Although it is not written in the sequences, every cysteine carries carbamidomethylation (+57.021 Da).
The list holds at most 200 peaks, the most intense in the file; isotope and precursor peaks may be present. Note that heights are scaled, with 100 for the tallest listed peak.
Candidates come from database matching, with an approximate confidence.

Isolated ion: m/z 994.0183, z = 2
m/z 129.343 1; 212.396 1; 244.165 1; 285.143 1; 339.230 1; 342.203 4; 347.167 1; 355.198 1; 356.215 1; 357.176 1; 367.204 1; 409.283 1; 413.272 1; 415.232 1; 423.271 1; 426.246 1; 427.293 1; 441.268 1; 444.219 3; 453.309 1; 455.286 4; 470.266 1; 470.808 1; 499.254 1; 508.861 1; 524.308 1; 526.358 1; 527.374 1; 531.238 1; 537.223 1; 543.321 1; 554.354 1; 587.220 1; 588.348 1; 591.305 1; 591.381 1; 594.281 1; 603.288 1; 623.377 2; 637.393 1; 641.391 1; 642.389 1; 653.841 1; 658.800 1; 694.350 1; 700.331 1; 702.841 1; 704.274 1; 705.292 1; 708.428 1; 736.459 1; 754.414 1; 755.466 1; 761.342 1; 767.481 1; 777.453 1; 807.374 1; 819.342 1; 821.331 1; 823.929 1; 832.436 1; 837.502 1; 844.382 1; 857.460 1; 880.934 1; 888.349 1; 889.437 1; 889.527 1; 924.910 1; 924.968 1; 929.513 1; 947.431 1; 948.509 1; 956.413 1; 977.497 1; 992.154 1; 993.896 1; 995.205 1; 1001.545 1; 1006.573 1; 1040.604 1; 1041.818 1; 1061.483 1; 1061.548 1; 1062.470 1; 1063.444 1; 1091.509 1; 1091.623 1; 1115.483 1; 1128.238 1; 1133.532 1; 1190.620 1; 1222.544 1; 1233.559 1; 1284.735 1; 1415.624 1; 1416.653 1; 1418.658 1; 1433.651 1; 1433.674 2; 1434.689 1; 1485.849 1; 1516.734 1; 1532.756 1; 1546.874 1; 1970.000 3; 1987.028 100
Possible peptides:
- VLELVSITANKNTCPGDR | 90%
Monoisotopic mass: 1986.0204 Da
Error: +0.8 ppm
Share of listed intensity explained: 82%
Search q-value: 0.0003
Source protein: Serine hydroxymethyltransferase, mitochondrial (SHMT2, P34897)
Location: 399-416
Organism: Homo sapiens
Observed mass: 1986.022 Da
Order not fixed by the main ion series: V1-E3, T8-A9, T13-C14, G16-R18
Interpreted peaks: 347.167 y3, 444.219 y4, 705.292 y6, 819.342 y7, 947.431 y8, 1061.483 y9, 531.238 y9^2, 1233.559 y11, 1433.674 y13, 1532.756 y14, 342.203 b3, 455.286 b4, 554.354 b5, 641.391 b6, 1040.604 b10, 587.220 y5-NH3, 1115.483 y10-NH3, 1416.653 y13-NH3, 623.377 b6-H2O, 736.459 b7-H2O, 837.502 b8-H2O, 427.293 a4, 526.358 a5, 1987.028 prec

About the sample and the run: Sample species: Homo sapiens. Recorded for this sample: strain: Caco-2; material: cells. Protease: trypsin. Mass spectrometer: Q Exactive. Peaks come from MaxQuant's processed lists, in which most multiply charged fragments are given as 1+.